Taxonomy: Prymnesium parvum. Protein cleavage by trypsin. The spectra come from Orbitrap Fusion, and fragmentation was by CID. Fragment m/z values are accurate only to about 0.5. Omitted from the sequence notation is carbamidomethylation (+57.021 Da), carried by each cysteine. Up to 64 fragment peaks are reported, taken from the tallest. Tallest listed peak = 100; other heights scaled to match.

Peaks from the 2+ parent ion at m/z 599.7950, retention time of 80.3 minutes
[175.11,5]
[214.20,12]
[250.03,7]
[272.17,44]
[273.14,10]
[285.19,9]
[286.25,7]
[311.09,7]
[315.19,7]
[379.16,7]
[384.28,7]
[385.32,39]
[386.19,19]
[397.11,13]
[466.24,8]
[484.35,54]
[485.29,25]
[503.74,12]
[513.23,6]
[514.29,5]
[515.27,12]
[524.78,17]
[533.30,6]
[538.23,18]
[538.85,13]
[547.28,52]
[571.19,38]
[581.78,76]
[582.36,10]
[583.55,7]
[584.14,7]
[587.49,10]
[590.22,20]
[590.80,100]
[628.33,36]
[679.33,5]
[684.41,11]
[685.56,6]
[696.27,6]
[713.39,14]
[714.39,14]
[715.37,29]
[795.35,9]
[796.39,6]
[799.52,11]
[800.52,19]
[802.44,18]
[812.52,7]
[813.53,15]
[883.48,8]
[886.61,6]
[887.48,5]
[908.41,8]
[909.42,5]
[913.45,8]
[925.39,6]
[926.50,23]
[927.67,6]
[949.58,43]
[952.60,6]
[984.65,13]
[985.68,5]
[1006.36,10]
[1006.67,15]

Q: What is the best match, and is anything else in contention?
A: RLNMLSSFGSS
Confidence in the match: 99%

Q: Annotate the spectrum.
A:
250.03 y3
397.11 y4
484.35 y5
571.19 y6
684.41 y7
384.28 b3
515.27 b4
628.33 b5
715.37 b6
802.44 b7
949.58 b8
1006.67 b9
547.28 b10^2+
175.11 y2-H2O
379.16 y4-H2O
590.80 prec-H2O^2+
685.56 y7 iso1

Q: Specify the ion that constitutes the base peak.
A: m/z 590.80 is identified as prec-H2O^2+, representing the whole peptide after loss of water.

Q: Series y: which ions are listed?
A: y3, y4, y5, y6 and y7.

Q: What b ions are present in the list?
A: b3, b4, b5, b6, b7, b8, b9 and b10.